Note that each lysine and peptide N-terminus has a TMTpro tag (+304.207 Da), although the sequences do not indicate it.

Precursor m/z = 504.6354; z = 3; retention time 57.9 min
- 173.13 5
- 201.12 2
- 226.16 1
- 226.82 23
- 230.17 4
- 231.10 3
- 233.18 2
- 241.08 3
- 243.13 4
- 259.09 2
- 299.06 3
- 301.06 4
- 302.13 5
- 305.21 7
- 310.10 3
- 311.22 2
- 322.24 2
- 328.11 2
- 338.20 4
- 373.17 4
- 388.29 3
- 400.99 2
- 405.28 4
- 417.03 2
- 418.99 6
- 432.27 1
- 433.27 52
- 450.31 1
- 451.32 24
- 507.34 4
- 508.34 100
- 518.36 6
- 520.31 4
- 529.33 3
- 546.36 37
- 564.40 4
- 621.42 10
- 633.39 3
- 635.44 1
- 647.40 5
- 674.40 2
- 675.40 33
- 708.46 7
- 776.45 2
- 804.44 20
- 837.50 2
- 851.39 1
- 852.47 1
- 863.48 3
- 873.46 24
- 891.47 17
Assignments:
m/z 451.32: y1 +K
m/z 226.16: y1 2+
m/z 508.34: y2 +G
m/z 621.42: y3 +L
m/z 311.22: y3 2+
m/z 708.46: y4 +S
m/z 837.50: y5 +E
m/z 433.27: b1 +Q
m/z 546.36: b2 +L
m/z 675.40: b3 +E
m/z 804.44: b4 +E
m/z 891.47: b5 +S
m/z 529.33: b2-NH3
m/z 873.46: b5-H2O
m/z 405.28: a1
m/z 518.36: a2
m/z 647.40: a3
m/z 776.45: a4
m/z 863.48: a5
m/z 173.13: int SL-CO
m/z 201.12: int SL
m/z 231.10: int EE-CO
m/z 241.08: int EE-H2O
m/z 243.13: int LE
m/z 259.09: int EE
m/z 305.21: cleaved tag
Candidates, best first:
1. QLEESLGK (very strong)
Mass error: -0.6 ppm | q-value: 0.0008 | Precursor neutral mass: 1510.884 Da | Order not fixed by the main ion series: none

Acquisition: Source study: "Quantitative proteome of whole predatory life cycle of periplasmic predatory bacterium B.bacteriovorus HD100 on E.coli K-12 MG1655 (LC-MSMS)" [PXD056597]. This sample is of Bdellovibrio bacteriovorus HD100 origin. Sample conditions: strain: HD100 and K-12 MG1655; material: cell pellet; genotype: wild type; medium: Ca/HEPES buffer. The digestion used trypsin. The measurements were made on Orbitrap Fusion Lumos.